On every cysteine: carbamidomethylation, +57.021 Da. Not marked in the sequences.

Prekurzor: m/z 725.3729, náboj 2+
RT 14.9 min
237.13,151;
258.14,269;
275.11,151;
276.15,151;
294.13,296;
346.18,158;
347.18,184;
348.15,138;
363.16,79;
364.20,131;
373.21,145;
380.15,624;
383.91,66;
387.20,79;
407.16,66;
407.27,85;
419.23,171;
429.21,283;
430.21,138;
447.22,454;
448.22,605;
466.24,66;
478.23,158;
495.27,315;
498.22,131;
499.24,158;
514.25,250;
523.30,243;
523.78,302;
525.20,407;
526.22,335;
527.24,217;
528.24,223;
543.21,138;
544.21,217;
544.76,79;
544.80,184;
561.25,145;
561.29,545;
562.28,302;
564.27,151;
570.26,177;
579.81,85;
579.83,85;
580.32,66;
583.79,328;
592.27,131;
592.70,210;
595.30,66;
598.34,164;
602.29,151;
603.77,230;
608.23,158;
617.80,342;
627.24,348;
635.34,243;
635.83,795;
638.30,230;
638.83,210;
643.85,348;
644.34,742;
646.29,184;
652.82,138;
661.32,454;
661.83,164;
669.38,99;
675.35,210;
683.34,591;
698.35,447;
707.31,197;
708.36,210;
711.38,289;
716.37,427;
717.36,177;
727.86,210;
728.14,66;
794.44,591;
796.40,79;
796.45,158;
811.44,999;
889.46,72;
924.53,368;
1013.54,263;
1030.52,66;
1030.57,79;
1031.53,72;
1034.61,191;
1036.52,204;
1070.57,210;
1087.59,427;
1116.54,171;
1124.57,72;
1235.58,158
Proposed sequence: YQAYIIHREEK - secure, 99%
Monoisotopic mass: 1448.7412 Da
Share of listed intensity explained: 17%
Backbone bonds with an ion: 7 of 10
Peaks accounted for:
258.14,y_2-H2O
276.15,y_2
363.16,b_3
643.85,y_10^2
698.35,y_5
716.37,parent-H2O^2
811.44,y_6
889.46,b_7
924.53,y_7
1070.57,y_8-NH3
1087.59,y_8

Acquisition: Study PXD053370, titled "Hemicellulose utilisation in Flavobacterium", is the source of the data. Sample from Flavobacterium sp. F52. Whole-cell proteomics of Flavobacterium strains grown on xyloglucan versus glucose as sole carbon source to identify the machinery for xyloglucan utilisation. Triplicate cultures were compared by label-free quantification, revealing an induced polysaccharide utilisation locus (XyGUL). The sample: strain: DSM2064 (UW101); material: whole cells; medium: minimal A medium with xyloglucan. For digestion, trypsin was used. Acquisition was done on Orbitrap Fusion.